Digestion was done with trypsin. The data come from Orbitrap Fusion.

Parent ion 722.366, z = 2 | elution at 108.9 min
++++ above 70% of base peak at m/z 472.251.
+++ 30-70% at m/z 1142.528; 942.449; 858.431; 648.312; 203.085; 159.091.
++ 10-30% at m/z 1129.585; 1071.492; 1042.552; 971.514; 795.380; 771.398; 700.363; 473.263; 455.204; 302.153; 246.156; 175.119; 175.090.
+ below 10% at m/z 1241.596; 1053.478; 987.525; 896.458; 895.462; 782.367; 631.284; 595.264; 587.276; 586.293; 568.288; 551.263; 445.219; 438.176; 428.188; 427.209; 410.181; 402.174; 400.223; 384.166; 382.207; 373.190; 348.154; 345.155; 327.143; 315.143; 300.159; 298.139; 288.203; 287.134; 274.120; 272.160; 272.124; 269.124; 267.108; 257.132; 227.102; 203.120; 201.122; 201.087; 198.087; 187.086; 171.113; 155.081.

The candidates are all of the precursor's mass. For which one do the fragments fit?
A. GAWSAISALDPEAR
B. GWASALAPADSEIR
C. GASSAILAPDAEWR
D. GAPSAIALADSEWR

A, GAWSAISALDPEAR.

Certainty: 99%
Labelled peaks:
472.25	y4
159.09	Imm-W
858.43	y8
971.51	y9
246.16	y2
771.40	y7
455.20	b5-H2O
1129.59	y11
175.12	y1
1042.55	y10
700.36	y6
587.28	y5
315.14	b3
327.14	AWS-H2O internal
201.09	EA internal
384.17	b4-H2O
402.17	b4
586.29	b6
274.12	WS internal
227.10	PE internal
568.29	b6-H2O
201.12	IS internal
298.14	PEA internal
345.16	AWS internal
272.16	SAI internal
Probable second peptide in the scan: AMVAEFFPGMTSR (2+), giving b2 203.09, b3 302.15, b4 373.19, y5 551.26, y6 648.31, y7 795.38, y8 942.45, y9 1071.49, y10 1142.53, y11 1241.60